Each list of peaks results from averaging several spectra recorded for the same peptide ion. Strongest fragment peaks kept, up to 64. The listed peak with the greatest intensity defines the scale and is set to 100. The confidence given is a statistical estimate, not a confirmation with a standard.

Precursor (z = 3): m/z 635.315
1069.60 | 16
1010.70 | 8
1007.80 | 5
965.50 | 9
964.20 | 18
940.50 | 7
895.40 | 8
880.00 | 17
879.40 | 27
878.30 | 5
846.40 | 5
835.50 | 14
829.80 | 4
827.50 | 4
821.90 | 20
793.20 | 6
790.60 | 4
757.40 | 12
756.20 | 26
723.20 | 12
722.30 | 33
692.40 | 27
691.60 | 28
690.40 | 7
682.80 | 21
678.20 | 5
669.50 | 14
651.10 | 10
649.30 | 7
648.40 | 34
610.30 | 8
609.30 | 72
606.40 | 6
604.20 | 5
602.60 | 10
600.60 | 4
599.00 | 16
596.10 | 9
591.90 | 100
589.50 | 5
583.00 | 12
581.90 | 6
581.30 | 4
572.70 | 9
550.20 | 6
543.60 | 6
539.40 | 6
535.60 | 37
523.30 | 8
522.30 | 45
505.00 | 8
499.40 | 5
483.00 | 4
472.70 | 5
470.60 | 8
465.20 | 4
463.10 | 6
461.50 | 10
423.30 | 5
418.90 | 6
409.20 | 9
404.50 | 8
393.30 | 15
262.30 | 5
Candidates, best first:
- DRPIEESLEILSEMDK (firm, 99%)
Modified residues: none
Monoisotopic mass: 1902.9245 Da
Matched intensity: 55%
Cleavages seen: 10 of 15
Protein: Probable glutamate--tRNA ligase, cytoplasmic (gus1, O13775)
Protein positions: 322-337
Taxon: Schizosaccharomyces pombe
Explained peaks: y2+ (262.30), y3+ (393.30), y4+ (522.30), y5+ (609.30), y6+ (722.30), y7+ (835.50), y8++ (483.00), y9++ (539.40), y15++ (895.40), b7+ (827.50), b8+ (940.50), b9+ (1069.60), b9++ (535.60), b10++ (591.90), b11++ (648.40), b14++ (821.90), b15++ (879.40), y10++ or b10-H2O++ (583.00), y4+ isotope (523.30), y5+ isotope (610.30), y6+ isotope (723.20)

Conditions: Sampled organism(s): Schizosaccharomyces pombe. Fragmented by CID. Fragment m/z values are accurate only to about 0.5.